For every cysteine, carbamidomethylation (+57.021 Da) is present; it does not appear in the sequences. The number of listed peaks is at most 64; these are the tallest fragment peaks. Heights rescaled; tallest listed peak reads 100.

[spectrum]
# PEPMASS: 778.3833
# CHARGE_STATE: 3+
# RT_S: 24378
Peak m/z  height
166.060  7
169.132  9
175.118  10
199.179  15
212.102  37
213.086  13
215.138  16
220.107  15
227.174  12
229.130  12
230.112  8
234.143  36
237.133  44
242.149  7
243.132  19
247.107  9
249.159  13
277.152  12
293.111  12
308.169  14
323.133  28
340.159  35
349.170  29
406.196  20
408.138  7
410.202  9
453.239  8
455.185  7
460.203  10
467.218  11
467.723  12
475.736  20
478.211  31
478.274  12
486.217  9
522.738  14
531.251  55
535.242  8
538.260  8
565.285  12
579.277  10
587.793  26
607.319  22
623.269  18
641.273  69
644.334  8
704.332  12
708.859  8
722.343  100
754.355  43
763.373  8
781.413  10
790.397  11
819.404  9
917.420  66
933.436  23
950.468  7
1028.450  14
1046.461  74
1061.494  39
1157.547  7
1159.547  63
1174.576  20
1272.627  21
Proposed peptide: VHAGLEDPNQLLEYLYEDSK
Reliability: 99%
Calculated monoisotopic mass: 2332.1223 Da | Mass error: +2.5 ppm | Intensity explained: 85% | Backbone bonds with an ion: 16 of 19 | Protein: Long-chain-fatty-acid--CoA ligase (TRIADDRAFT_50825, B3S7J0)
Ions assigned: 199.18 is int(LL-CO), 212.10 is int(PN), 213.09 is int(DP), 215.14 is int(LE-CO), 227.17 is int(LL), 234.14 is y2, 237.13 is b2, 242.15 is int(QL), 243.13 is int(LE), 249.16 is int(YL-CO), 277.15 is int(YL), 293.11 is int(EY), 308.17 is b3, 340.16 is int(PNQ), 349.17 is y3, 406.20 is int(LEY), 408.14 is int(YED), 410.20 is b8^2, 455.19 is int(DPNQ), 460.20 is y4-H2O, 467.22 is b9^2, 467.72 is b9^2 13C, 478.21 is y4, 478.27 is b5, 522.74 is b10-NH3^2, 531.25 is b10^2, 579.28 is b11-NH3^2, 587.79 is b11^2, 607.32 is b6, 623.27 is y5-H2O, 641.27 is y5, 644.33 is b12^2, 704.33 is b7-H2O, 708.86 is b13^2, 722.34 is b7, 754.36 is y6, 917.42 is y7, 933.44 is b9, 1028.45 is y8-H2O, 1046.46 is y8, 1061.49 is b10, 1157.55 is b11-NH3, 1159.55 is y9, 1174.58 is b11, 1272.63 is y10

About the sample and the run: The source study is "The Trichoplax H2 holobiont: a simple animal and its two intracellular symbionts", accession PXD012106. The sample is from Trichoplax sp. H2. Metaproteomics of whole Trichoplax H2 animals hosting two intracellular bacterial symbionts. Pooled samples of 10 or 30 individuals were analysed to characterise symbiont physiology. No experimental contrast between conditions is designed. Recorded for this sample: material: whole animals. The digest was prepared with trypsin. These are HCD spectra acquired on Q Exactive.